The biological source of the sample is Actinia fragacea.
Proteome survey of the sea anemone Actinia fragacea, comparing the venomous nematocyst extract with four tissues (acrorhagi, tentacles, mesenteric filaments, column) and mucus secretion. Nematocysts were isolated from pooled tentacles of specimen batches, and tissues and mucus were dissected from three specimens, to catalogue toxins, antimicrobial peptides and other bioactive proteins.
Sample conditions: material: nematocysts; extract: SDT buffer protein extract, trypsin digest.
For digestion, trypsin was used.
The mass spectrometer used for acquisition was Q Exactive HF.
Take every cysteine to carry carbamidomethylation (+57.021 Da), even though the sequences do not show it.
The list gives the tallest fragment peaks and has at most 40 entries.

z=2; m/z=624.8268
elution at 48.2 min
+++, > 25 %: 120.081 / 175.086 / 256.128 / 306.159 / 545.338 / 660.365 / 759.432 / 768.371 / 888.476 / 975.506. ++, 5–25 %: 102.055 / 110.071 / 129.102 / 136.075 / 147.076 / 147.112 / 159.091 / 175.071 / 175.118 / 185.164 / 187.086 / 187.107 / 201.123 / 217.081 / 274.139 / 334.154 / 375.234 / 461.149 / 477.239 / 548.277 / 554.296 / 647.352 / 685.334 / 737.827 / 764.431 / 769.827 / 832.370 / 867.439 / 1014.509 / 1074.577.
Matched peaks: 102.055 is Imm-E; 147.076 is a2; 175.071 is b2; 175.118 is y1; 187.107 is int(SV); 201.123 is int(LS); 217.081 is int(SE); 256.128 is b3-H2O; 274.139 is b3; 375.234 is y3; 545.338 is y5; 660.365 is y6; 759.432 is y7; 888.476 is y8; 975.506 is y9; 1074.577 is y10
Match: SSVSEVDGLLSR
Est. probability: 99%
PTMs: none
Calculated mass: 1247.6357 Da
Mass error: +2.6 ppm
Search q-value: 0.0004
Cleavage: one end was not made by the enzyme
Order taken from the database: G8-L9, L10-S11